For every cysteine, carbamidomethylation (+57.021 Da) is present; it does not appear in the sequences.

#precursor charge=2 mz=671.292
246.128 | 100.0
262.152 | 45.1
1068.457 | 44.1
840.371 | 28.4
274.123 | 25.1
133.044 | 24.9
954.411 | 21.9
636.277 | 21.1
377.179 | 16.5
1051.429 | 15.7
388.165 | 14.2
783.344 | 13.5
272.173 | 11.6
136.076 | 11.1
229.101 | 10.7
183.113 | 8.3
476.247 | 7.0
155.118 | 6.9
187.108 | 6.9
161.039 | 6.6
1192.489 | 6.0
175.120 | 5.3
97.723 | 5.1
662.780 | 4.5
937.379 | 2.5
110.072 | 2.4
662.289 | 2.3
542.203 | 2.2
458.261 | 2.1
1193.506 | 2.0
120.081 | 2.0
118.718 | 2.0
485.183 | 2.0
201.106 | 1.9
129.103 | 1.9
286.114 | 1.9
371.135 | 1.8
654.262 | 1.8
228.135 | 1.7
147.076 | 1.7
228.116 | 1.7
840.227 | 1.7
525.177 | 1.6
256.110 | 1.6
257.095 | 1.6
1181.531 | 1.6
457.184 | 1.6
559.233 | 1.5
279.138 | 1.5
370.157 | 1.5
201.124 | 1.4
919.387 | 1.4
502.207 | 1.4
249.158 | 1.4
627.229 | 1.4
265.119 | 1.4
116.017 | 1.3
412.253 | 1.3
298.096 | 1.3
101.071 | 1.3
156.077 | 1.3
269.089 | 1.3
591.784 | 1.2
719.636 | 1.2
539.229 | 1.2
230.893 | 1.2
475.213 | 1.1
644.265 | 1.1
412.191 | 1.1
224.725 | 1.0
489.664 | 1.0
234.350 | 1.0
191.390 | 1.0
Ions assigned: 120.081 = imm(F); 133.044 = a1; 175.120 = y1; 228.135 = internal LN; 246.128 = a2; 256.110 = b2-18; 262.152 = y2; 274.123 = b2; 286.114 = internal NNG; 370.157 = b3-18; 371.135 = b3-17; 377.179 = y3; 388.165 = b3; 476.247 = y4; 485.183 = b4-17; 502.207 = b4; 542.203 = b5-17; 559.233 = b5; 636.277 = y5; 662.289 = parent-18(2+); 662.780 = parent-17(2+); 783.344 = y6; 840.371 = y7; 937.379 = y8-17; 954.411 = y8; 1051.429 = y9-17; 1068.457 = y9; 1181.531 = y10
Possible identities: {"CLNNGFCVDSR": 0.99}
PTMs: only the fixed ones
Elemental formula: C53H84N18O19S2
Share of listed intensity explained: 77%
Bond coverage: 10 of 10
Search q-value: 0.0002
Taxon: Nematostella vectensis

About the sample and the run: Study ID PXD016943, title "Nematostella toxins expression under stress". This one is from Nematostella vectensis. Three female polyps per tube frozen in liquid nitrogen, lysed in 8 M urea/400 mM ammonium bicarbonate, centrifuged, BCA assay; 10 µg protein analysed by LC-MS/MS on Q Exactive Plus, label-free quantification, technical triplicates. The sample: material: whole polyps (3 females pooled); strain: North Carolina population; treatment: control (20 °C, normal conditions). The proteins underwent trypsin digestion. Peptides were fragmented with HCD.